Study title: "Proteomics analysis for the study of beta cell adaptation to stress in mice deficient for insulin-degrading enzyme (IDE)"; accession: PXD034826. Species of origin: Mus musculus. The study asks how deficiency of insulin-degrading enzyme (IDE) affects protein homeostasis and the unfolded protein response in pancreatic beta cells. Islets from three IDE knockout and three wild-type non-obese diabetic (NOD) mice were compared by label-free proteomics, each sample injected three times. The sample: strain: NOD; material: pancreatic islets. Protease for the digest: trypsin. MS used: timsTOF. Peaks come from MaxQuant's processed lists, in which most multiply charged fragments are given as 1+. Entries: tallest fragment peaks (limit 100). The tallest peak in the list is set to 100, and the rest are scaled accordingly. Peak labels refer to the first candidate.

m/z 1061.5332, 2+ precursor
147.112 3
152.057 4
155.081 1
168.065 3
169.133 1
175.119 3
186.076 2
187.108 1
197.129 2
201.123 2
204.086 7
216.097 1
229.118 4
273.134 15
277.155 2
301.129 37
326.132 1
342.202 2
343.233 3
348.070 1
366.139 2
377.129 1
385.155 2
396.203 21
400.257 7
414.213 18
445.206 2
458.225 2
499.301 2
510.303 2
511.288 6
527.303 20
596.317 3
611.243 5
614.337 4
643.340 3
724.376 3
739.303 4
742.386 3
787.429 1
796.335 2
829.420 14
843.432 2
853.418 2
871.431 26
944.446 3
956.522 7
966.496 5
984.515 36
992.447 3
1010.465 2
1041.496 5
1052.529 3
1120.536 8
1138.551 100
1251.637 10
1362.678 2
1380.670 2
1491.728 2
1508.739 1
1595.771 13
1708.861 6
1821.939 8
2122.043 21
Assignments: y1 +K 147.11, y3 +PV 343.23, y4 +G 400.26, y6 +DQ 643.34, y7 +W 829.42, y8 +D 944.45, y9 +P 1041.50, y10 +P 1138.55, y11 +I 1251.64, y12 +E 1380.67, y13 +Q 1508.74, y14 +S 1595.77, y15 +L 1708.86, y16 +L 1821.94, b2 +HY 301.13, b3 +L 414.21, b4 +L 527.30, b6 +SQ 742.39, b7 +E 871.43, b8 +I 984.52, y5-NH3 511.29, y10-H2O 1120.54, y12-H2O 1362.68, b3-H2O 396.20, b5-H2O 596.32, b6-H2O 724.38, b7-H2O 853.42, b8-H2O 966.50, a2 273.13, a4 499.30, a7 843.43, a8 956.52, prec-H2O 2+ 1052.53, int(GP) 155.08, int(PV-CO) 169.13, int(PV) 197.13, int(LS) 201.12, int(SQ) 216.10, int(YL) 277.16, int(LSQE) 458.23, int(PPDWD) 611.24, int(PPDWDQ) 739.30
First choice: HYLLSQEIPPDWDQGPVK
Match confidence: 0.99
PTMs: none | Molecular formula: C98H144N24O29 | Precursor error: -0.6 ppm | Explained intensity: 85% | From protein: Protein disulfide-isomerase A2 (Pdia2, D3Z6P0) | Protein positions: 377-394 | Protein's organism: Mus musculus | Precursor neutral mass: 2121.052 Da